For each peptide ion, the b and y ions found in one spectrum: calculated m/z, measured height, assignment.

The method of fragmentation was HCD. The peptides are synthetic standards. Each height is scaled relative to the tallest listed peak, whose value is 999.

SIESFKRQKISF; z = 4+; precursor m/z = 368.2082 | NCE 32
166.086  999 <y1>; 201.123  118 <b2>; 253.118  215 <y2>; 453.780  80 <y7 2+>; 527.314  72 <y8 2+>; 552.812  245 <b9 2+>
570.830  243 <y9 2+>; 635.351  270 <y10 2+>

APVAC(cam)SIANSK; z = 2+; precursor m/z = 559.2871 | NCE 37
147.113  151 <y1>; 169.097  999 <b2>; 234.145  255 <y2>; 268.166  433 <b3>; 339.203  150 <b4>; 348.188  345 <y3>
390.189  26 <y7 2+>; 419.225  511 <y4>; 475.242  34 <y9 2+>; 499.233  14 <b5>; 523.769  184 <y10 2+>; 532.309  133 <y5>
619.341  290 <y6>; 699.349  43 <b7>; 770.387  17 <b8>; 779.372  377 <y7>; 850.409  883 <y8>; 949.477  331 <y9>
1046.530  34 <y10>

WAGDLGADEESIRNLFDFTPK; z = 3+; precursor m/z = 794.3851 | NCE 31
147.113  116 <y1>; 244.166  869 <y2>; 258.124  355 <b2>; 315.145  67 <b3>; 345.213  84 <y3>; 430.172  138 <b4>
492.282  214 <y4>; 543.256  42 <b5>; 607.309  55 <y5>; 669.364  69 <y11 2+>; 754.377  40 <y6>; 798.407  157 <y13 2+>
855.920  138 <y14 2+>; 891.439  187 <y15 2+>; 919.950  869 <y16 2+>; 976.492  425 <y17 2+>; 981.504  46 <y8>; 1034.005  137 <y18 2+>
1062.516  999 <y19 2+>; 1098.034  415 <y20 2+>

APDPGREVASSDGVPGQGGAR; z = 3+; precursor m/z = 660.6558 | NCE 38
169.097  46 <b2>; 175.119  68 <y1>; 284.124  72 <b3>; 303.178  17 <y3>; 321.670  278 <y7 2+>; 360.199  76 <y4>
362.175  11 <b7 2+>; 447.227  20 <b9 2+>; 488.258  74 <y5>; 545.279  238 <y6>; 594.299  12 <b6>; 620.284  34 <b13 2+>
642.332  999 <y7>; 798.422  83 <y9>; 822.410  43 <b8>; 848.922  129 <y18 2+>; 893.448  21 <b9>; 913.449  21 <y10>
980.480  18 <b10>; 1000.481  20 <y11>; 1067.512  15 <b11>; 1182.539  39 <b12>; 1239.560  95 <b13>; 1338.628  25 <b14>

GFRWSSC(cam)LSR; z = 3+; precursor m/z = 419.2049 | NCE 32
175.119  772 <y1>; 188.121  19 <y3 2+>; 205.097  59 <b2>; 262.151  721 <y2>; 268.136  59 <y4 2+>; 317.658  32 <b5 2+>
361.198  294 <b3>; 375.235  999 <y3>; 526.259  364 <y8 2+>; 535.266  720 <y4>; 547.278  152 <b4>; 622.298  298 <y5>
634.310  168 <b5>; 709.330  99 <y6>; 721.342  160 <b6>; 881.372  53 <b7>; 895.409  32 <y7>

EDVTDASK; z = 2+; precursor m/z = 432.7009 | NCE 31
147.113  218 <y1>; 234.145  210 <y2>; 245.077  92 <b2>; 305.182  186 <y3>; 420.209  376 <y4>; 521.257  999 <y5>
620.325  250 <y6>

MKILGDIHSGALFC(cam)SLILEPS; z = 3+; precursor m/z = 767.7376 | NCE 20
106.050  7 <y1>; 203.103  999 <y2>; 260.143  6 <b2>; 332.145  50 <y3>; 445.229  20 <y4>; 618.842  9 <b12 2+>
658.359  24 <b6>; 692.376  11 <b13 2+>; 758.429  11 <y7>; 771.443  9 <b7>; 772.392  17 <b14 2+>; 815.908  22 <b15 2+>
872.450  166 <b16 2+>; 908.502  7 <b8>; 928.992  279 <b17 2+>; 985.534  210 <b18 2+>; 995.534  12 <b9>; 1050.055  911 <b19 2+>
1052.556  6 <b10>; 1123.593  11 <b11>; 1236.677  10 <b12>

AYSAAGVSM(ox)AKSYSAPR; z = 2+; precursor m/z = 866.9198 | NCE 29
175.119  100 <y1>; 235.108  303 <b2>; 272.172  382 <y2>; 322.140  453 <b3>; 343.209  151 <y3>; 393.177  199 <b4>
430.241  245 <y4>; 464.214  135 <b5>; 521.235  283 <b6>; 557.271  222 <y10 2+>; 593.304  296 <y5>; 606.806  73 <y11 2+>
620.304  220 <b7>; 635.316  539 <y12 2+>; 670.835  427 <y13 2+>; 680.336  654 <y6>; 706.354  410 <y14 2+>; 749.870  659 <y15 2+>
808.431  346 <y7>; 831.401  225 <y16 2+>; 879.468  433 <y8>; 1026.504  132 <y9>; 1113.536  999 <y10>; 1212.604  147 <y11>
1269.626  596 <y12>; 1340.663  366 <y13>; 1411.700  83 <y14>; 1498.732  156 <y15>